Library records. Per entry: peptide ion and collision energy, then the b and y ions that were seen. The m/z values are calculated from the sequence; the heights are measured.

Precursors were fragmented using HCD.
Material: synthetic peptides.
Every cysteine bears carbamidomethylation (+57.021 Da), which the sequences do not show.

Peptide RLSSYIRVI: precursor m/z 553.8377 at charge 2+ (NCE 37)
132.102 13 y1
231.170 14 y2
270.192 5 b2
357.224 2 b3
360.706 2 b6++
387.271 6 y3
438.756 86 b7++
444.257 20 b4
488.290 11 b8++
500.355 5 y4
607.320 100 b5
663.419 7 y5
720.404 41 b6
750.451 14 y6
837.483 68 y7
950.567 41 y8

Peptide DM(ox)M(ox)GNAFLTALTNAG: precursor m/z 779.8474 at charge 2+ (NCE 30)
147.076 17 y2
261.119 64 y3
263.070 66 b2
362.167 64 y4
410.105 36 b3
581.169 34 b5
652.207 100 b6
799.275 72 b7
912.359 38 b8
1013.407 19 b9
1084.444 30 b10
1197.528 19 b11

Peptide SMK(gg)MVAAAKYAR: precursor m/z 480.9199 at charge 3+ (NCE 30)
175.119 14 y1
205.113 1 y3++
219.080 18 b2
246.156 8 y2
269.161 13 y4++
304.679 12 y5++
340.198 18 y6++
375.716 30 y7++
409.219 55 y3
425.251 26 y8++
452.723 3 b8++
461.218 21 b3
490.771 77 y9++
537.314 37 y4
592.258 10 b4
608.352 43 y5
611.840 100 y10++
677.360 6 y11++
679.389 44 y6
691.327 7 b5
750.426 71 y7
762.364 7 b6
833.401 4 b7
849.494 47 y8
980.535 18 y9

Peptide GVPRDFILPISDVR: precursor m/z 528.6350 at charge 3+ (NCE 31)
157.097 2 b2
175.119 4 y1
274.187 41 y2
343.695 34 y6++
389.214 2 y3
393.219 2 b7++
400.237 3 y7++
476.246 19 y4
498.287 2 b9++
525.278 2 b5
589.330 14 y5
672.346 11 b6
686.383 100 y6
714.404 13 y12++
785.430 49 b7
799.467 14 y7
898.515 24 b8

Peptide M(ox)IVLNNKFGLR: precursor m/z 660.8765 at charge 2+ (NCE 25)
175.119 19 y1
261.127 66 b2
288.203 19 y2
345.224 15 y3
360.195 78 b3
424.741 2 y7++
473.279 10 b4
481.283 15 y8++
492.293 23 y4
530.817 75 y9++
587.322 4 b5
587.359 5 y10++
701.365 4 b6
734.431 21 y6
829.460 3 b7
848.474 66 y7
961.558 100 y8
976.528 7 b8
1060.626 90 y9
1146.634 5 b10
1173.710 5 y10

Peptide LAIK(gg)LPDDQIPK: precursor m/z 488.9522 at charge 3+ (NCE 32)
147.113 12 y1
185.128 47 b2
244.166 100 y2
270.679 6 b4++
298.213 8 b3
406.711 51 y7++
463.253 2 y8++
485.308 10 y4
540.350 27 b4
584.322 9 y9++
600.335 18 y5
640.864 7 y10++
653.434 10 b5
676.383 2 y11++
715.362 21 y6
812.415 97 y7
925.499 30 y8
1108.600 2 b9
1167.637 3 y9

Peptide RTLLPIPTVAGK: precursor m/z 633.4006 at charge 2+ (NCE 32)
147.113 21 y1
204.134 56 y2
275.171 56 y3
374.240 15 y4
396.261 6 b7++
446.784 6 b8++
475.287 3 y5
484.324 24 b4
572.340 47 y6
694.461 100 b6
782.477 9 y8
892.561 24 b8
991.630 18 b9
1062.667 21 b10
1119.688 12 b11

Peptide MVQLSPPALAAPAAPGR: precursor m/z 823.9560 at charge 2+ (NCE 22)
231.116 1 b2
329.193 9 y3
359.175 15 b3
472.259 10 b4
544.814 51 y12++
559.291 36 b5
568.320 10 y6
588.330 2 y13++
639.357 4 y7
656.344 2 b6
708.902 5 y15++
710.394 4 y8
824.433 100 b8
937.518 2 b9
991.568 5 y11
1008.555 2 b10
1079.592 4 b11
1088.621 76 y12
1175.653 17 y13
1176.645 7 b12
1288.737 6 y14
1318.719 4 b14

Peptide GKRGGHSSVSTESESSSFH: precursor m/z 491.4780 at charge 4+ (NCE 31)
156.077 100 y1
239.108 2 y4++
282.624 3 y5++
297.167 5 b6++
303.145 18 y2
340.683 6 b7++
384.199 17 b8++
390.177 23 y3
390.662 2 y7++
424.209 2 b13+++
433.733 36 b9++
477.209 25 y4
477.249 18 b10++
527.773 35 b11++
564.241 76 y5
592.294 54 b12++
635.810 27 b13++
680.359 3 b7
693.284 14 y6
700.332 11 b14++
767.391 2 b8
780.316 24 y7
866.459 5 b9

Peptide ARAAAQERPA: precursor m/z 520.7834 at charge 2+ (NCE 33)
187.108 51 y2
228.146 15 b2
343.209 16 y3
370.220 5 b4
427.733 100 b8++
441.257 9 b5
472.251 8 y4
476.260 5 b9++
485.265 72 y9++
569.315 16 b6
600.310 12 y5
671.347 23 y6
698.358 24 b7
742.384 24 y7
813.421 60 y8

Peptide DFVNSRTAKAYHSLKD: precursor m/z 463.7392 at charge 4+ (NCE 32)
134.045 16 y1
262.140 20 y2
263.103 27 b2
300.161 10 y5++
375.224 4 y3
381.693 4 y6++
417.211 6 y7++
459.581 10 y12+++
462.256 12 y4
481.259 2 y8++
497.595 55 y13+++
530.618 100 y14+++
579.641 4 y15+++
599.315 12 y5
688.868 4 y12++
745.889 8 y13++
762.378 4 y6
833.415 2 y7